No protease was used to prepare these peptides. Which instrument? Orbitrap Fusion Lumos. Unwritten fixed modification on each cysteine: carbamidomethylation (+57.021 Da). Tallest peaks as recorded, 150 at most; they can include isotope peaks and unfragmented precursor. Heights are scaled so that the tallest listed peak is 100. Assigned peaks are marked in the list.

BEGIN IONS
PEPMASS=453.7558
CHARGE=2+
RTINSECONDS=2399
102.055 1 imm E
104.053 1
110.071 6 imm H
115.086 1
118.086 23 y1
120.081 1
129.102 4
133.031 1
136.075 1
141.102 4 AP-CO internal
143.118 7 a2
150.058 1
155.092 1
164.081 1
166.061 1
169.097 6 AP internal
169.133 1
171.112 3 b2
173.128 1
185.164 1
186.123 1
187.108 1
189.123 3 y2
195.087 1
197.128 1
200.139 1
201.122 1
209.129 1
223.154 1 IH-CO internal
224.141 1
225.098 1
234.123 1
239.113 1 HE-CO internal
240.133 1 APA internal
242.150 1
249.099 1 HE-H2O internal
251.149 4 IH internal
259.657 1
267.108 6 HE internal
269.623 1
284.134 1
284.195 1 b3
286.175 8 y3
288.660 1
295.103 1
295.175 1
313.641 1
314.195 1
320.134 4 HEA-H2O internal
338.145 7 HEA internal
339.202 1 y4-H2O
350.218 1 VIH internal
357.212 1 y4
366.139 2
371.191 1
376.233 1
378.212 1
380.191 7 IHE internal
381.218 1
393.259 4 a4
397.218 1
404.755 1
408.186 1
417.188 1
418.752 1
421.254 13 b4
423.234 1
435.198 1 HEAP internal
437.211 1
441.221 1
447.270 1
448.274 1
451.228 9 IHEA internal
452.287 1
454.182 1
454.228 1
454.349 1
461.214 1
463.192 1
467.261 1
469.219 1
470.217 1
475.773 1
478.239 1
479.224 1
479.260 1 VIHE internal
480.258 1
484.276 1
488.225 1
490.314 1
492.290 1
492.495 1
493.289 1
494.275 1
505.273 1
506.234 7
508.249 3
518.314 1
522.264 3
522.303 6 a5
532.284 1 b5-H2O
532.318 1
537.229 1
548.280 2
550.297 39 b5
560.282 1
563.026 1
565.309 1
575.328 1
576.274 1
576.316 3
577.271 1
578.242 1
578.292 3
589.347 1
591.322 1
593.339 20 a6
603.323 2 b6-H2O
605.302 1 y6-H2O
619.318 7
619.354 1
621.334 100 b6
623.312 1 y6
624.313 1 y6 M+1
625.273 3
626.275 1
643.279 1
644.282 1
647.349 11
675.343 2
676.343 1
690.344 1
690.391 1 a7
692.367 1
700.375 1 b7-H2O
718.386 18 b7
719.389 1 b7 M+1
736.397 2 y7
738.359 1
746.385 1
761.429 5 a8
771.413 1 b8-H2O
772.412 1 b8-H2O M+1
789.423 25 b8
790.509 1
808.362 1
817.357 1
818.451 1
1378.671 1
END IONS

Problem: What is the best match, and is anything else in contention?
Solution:
1) AVIHEAPAV (0.99)